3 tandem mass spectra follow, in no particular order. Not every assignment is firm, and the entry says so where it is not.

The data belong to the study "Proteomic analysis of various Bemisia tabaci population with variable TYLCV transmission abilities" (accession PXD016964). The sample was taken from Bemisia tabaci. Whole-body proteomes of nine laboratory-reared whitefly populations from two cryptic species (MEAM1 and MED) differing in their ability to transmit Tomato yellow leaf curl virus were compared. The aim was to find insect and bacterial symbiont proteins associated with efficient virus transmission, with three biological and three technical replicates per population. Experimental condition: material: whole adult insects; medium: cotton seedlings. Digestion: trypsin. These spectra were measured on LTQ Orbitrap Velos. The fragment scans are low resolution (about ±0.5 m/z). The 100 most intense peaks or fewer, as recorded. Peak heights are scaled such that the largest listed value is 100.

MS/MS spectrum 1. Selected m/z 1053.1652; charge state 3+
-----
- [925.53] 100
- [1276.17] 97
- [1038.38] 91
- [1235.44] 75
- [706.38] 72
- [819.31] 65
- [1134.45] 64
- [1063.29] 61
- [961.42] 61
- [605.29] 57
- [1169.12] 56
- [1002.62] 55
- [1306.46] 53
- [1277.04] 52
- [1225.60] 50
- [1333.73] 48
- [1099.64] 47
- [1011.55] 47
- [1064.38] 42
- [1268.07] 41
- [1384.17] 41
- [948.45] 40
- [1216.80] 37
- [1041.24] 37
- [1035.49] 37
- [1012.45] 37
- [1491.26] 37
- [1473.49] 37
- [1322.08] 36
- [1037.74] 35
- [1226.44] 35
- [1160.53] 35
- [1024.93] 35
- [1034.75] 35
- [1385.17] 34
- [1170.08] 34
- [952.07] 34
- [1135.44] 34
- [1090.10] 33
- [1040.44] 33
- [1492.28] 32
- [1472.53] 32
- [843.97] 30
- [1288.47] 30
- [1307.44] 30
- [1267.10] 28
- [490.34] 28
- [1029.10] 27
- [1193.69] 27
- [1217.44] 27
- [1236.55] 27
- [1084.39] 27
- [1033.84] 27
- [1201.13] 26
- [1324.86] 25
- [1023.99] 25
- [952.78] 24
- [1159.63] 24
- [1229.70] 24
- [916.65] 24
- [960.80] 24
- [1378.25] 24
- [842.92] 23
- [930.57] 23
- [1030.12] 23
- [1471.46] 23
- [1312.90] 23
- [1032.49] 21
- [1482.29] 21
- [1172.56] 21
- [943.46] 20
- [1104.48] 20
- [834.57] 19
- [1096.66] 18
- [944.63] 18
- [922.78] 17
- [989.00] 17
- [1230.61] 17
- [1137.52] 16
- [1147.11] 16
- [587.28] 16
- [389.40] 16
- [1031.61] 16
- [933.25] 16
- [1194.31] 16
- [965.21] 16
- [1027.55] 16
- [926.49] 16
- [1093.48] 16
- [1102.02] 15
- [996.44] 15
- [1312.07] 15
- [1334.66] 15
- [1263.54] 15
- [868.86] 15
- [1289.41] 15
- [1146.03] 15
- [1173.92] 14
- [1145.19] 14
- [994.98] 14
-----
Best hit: DDVALTNNQHYSISQYATADELTDTTLR picked at isotope +2, 98%
What each peak is:
y4 490.34
y5-H2O or a6 587.28
y5 605.29
y6 706.38
y7 819.31
y15^2 842.92
b15^2 843.97
b16^2 925.53
y8 948.45
b17^2 961.42
b18^2 1011.55
y18^2 1024.93
y9 1063.29
y9 M+1 1064.38
b20^2 1104.48
y10 1134.45
y10 M+1 1135.44
b21^2 1169.12
b22^2 1225.60
y11 1235.44
y11 M+1 1236.55
b23-H2O^2 1267.10
b23^2 1276.17
y12-H2O 1288.47
y12-H2O M+1 1289.41
y12 1306.46
y12 M+1 1307.44
y23^2 1322.08
b24^2 1333.73
y24^2 1378.25
b25^2 1384.17
b13 1471.46
b27-H2O^2 1482.29
b27^2 1491.26

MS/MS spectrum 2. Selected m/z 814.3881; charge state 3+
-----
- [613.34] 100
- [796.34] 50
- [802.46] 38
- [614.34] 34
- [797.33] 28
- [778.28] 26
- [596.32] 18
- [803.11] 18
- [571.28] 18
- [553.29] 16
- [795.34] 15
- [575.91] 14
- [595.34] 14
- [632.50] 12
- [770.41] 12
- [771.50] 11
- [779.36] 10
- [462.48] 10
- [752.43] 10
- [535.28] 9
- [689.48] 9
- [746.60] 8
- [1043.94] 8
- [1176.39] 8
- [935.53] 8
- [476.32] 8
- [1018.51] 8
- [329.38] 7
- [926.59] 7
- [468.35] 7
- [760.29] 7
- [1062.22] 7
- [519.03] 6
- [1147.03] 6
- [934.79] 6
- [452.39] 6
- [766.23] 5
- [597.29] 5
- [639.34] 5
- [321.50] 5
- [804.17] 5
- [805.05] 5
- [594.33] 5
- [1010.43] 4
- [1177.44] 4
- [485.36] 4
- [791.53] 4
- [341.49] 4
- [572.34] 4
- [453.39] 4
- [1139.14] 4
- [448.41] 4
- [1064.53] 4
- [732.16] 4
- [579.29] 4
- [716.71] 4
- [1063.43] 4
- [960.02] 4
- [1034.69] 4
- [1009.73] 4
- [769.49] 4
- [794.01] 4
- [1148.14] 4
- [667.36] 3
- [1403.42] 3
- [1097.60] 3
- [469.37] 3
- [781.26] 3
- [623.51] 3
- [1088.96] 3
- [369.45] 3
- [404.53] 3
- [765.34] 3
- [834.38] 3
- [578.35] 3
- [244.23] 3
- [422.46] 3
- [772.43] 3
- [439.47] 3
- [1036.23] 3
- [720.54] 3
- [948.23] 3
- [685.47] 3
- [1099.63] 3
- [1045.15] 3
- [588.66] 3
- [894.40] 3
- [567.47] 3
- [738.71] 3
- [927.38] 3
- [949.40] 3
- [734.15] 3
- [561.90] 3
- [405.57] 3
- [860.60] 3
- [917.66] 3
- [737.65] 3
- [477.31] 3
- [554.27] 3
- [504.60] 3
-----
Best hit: VRAEDTHNLNLNNNNNSDSAVK picked at isotope +2, 75% / VRAEDTHNLNLNNN[+0.9840]NNSDSAVK picked at isotope +1, 10% / VRAEDTHNLNLNN[+0.9840]NNNSDSAVK picked at isotope +1, 5%
The extra dalton could be deamidation or an isotope peak.
What each peak is under the best match:
b8^2 462.48
b5-H2O 553.29
b5 571.28
b5 M+1 572.34
b10^2 575.91
b11^2 632.50
b12^2 689.48
b13^2 746.60
y8 834.38
b20^2 1097.60
y11 1176.39
y11 M+1 1177.44

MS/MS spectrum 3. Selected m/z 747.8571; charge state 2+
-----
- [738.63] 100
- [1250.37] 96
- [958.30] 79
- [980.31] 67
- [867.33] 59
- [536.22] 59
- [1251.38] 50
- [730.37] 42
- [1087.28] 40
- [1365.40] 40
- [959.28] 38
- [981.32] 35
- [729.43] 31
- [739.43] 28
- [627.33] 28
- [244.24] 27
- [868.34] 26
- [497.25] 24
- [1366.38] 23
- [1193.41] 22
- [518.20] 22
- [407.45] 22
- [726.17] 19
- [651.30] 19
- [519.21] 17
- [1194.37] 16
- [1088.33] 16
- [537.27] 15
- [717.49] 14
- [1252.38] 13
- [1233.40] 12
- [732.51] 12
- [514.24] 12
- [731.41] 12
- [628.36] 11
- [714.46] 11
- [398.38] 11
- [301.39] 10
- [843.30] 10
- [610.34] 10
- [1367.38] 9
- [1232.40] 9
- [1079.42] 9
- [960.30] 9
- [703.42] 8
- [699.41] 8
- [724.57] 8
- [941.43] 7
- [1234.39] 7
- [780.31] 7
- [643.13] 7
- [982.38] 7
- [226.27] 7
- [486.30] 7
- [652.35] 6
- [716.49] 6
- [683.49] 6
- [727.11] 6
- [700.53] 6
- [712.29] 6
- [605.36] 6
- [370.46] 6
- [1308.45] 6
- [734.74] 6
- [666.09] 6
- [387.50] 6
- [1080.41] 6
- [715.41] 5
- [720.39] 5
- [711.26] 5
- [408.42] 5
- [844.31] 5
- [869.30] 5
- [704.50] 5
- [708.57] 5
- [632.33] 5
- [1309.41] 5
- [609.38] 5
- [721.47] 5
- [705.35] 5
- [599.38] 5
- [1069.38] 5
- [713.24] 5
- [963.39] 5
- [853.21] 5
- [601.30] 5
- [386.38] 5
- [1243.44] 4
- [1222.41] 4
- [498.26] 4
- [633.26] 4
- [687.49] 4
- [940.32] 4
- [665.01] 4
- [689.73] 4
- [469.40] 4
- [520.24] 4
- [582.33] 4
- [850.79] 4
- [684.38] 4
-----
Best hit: KGDNVISEDEYPK picked at isotope +1, 99%
What each peak is:
y2 244.24
a5 486.30
b5-NH3 497.25
b5-NH3 M+1 498.26
b5 514.24
y4-H2O 518.20
y4 536.22
y4 M+1 537.27
b6-H2O 609.38
b6-NH3 610.34
b6 627.33
b6 M+1 628.36
y5 651.30
y5 M+1 652.35
b7 714.46
b7 M+1 715.41
prec-H2O^2 738.63
y6 780.31
b8 843.30
b8 M+1 844.31
y7 867.33
y7 M+1 868.34
b9-H2O 940.32
b9-NH3 941.43
b9 958.30
b9 M+1 959.28
y8-NH3 963.39
y8 980.31
y8 M+1 981.32
b10-H2O 1069.38
y9 1079.42
y9 M+1 1080.41
b10 1087.28
b10 M+1 1088.33
y10 1193.41
y10 M+1 1194.37
b11-H2O 1232.40
b11-NH3 1233.40
b11-NH3 M+1 1234.39
b11 1250.37
b11 M+1 1251.38
y11 1308.45
y11 M+1 1309.41
y12 1365.40
y12 M+1 1366.38